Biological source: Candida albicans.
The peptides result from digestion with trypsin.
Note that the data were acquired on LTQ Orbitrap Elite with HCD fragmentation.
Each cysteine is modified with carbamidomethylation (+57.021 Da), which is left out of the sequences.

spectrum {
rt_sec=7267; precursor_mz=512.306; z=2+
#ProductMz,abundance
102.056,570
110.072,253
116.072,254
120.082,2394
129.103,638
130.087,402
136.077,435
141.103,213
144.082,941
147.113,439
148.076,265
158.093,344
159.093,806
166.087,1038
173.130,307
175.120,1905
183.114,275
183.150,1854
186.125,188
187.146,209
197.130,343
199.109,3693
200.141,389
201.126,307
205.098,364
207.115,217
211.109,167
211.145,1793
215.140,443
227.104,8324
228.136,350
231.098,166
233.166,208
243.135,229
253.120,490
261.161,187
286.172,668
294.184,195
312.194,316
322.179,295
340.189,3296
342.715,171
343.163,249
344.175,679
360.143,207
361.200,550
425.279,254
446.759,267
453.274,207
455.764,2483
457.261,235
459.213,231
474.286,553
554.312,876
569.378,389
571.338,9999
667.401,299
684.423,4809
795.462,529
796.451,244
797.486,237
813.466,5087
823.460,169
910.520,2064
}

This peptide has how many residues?
A total of 8 residues.

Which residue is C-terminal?
The residue is arginine (R).

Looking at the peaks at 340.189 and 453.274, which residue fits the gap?
Difference 113.085, in line with leucine or isoleucine (L/I) (residue mass 113.084).

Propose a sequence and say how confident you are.
LPELPLWR
Certainty: almost certain

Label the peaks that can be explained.
571.338: y4, 227.104: int. PE, 813.466: y6, 684.423: y5, 199.109: int. PE-CO, 340.189: b3, 455.764: y7++, 910.520: y7, 175.120: y1, 183.150: a2, 211.145: b2, 554.312: y4-NH3, 159.093: imm W, 344.175: y2-NH3, 286.172: y4++, 102.056: imm E, 474.286: y3, 361.200: y2, 795.462: y6-H2O, 215.140: int. EL-CO, 158.093: y1-NH3, 312.194: a3, 667.401: y5-NH3, 322.179: b3-H2O, 446.759: y7-H2O++, 425.279: a4, 457.261: y3-NH3, 243.135: int. EL, 453.274: b4, 342.715: y5++

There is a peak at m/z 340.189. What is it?
At m/z 340.189 the ion is b3, which denotes the first 3 residues (LPE), charge 1+.